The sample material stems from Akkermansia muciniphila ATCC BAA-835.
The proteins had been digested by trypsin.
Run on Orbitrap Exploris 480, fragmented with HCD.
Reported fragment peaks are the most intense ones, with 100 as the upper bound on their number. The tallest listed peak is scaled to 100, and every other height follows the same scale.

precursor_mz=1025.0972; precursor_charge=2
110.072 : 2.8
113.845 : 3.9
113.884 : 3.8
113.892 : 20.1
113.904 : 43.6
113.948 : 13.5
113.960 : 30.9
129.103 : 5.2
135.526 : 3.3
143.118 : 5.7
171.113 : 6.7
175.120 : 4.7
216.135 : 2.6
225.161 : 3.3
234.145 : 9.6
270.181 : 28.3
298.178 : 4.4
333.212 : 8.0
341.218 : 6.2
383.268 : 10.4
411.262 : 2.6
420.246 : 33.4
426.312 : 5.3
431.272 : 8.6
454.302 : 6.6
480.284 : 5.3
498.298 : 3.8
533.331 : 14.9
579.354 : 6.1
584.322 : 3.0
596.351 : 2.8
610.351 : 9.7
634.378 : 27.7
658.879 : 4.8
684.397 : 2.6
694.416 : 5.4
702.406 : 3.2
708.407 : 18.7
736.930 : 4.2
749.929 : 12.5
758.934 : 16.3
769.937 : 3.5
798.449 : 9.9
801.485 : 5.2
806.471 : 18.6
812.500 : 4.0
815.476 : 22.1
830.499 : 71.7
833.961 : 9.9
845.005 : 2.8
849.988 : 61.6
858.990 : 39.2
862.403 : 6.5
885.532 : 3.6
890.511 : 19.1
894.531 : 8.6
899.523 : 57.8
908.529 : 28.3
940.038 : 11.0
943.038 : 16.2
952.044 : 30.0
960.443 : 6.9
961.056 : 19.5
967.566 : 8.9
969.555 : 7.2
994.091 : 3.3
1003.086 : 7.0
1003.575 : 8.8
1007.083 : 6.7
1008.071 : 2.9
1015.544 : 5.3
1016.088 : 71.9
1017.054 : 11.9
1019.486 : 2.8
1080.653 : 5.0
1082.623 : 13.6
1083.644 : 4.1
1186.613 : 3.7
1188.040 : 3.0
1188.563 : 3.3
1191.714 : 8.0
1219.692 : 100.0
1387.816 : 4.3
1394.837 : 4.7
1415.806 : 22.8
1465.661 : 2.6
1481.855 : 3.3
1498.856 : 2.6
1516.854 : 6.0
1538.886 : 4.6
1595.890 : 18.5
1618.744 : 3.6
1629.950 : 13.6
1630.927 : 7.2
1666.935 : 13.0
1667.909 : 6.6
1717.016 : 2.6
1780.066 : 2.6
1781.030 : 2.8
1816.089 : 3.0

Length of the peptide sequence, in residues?
The peptide has 21 residues.

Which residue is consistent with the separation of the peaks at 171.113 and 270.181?
The residue matching the gap of 99.068 is valine (V), residue mass 99.068.

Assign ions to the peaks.
234.145 y(2), 333.212 y(3), 420.246 y(4), 533.331 y(5), 634.378 y(6), 830.499 y(8), 967.566 y(9), 1080.653 y(10), 1394.837 y(13), 1481.855 y(14), 1538.886 y(15), 769.937 y(15)²⁺, 1595.890 y(16), 798.449 y(16)²⁺, 1666.935 y(17), 833.961 y(17)²⁺, 890.511 y(18)²⁺, 940.038 y(19)²⁺, 171.113 b(2), 270.181 b(3), 383.268 b(4), 454.302 b(5), 969.555 b(11), 1082.623 b(12), 1219.692 b(13), 610.351 b(13)²⁺, 658.879 b(14)²⁺, 1415.806 b(15), 708.407 b(15)²⁺, 1516.854 b(16), 758.934 b(16)²⁺, 1629.950 b(17), 815.476 b(17)²⁺, 858.990 b(18)²⁺, 908.529 b(19)²⁺, 952.044 b(20)²⁺, 129.103 y(1)-H2O, 216.135 y(2)-H2O, 812.500 y(8)-H2O, 1498.856 b(16)-H2O, 749.929 b(16)-H2O²⁺, 806.471 b(17)-H2O²⁺, 849.988 b(18)-H2O²⁺, 899.523 b(19)-H2O²⁺, 943.038 b(20)-H2O²⁺, 143.118 a(2), 426.312 a(5), 1387.816 a(15), 1016.088 parent-H2O²⁺, 298.178 internal PVT, 341.218 internal VLAG, 411.262 internal PVTL, 110.072 Imm-H

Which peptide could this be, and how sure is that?
GIVLAGGSGTRLHPVTLSVSK (confident, 99%)

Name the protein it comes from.
Glucose-1-phosphate thymidylyltransferase (Amuc_0208, B2UMA3), residues 3 to 23.

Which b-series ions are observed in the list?
b2, b3, b4, b5, b11, b12, b13, b14, b15, b16, b17, b18, b19 and b20.

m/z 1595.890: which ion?
The peak at m/z 1595.890 belongs to y(16), i.e. the last 16 residues (GGSGTRLHPVTLSVSK), charge 1+.

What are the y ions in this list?
y2, y3, y4, y5, y6, y8, y9, y10, y13, y14, y15, y16, y17, y18 and y19.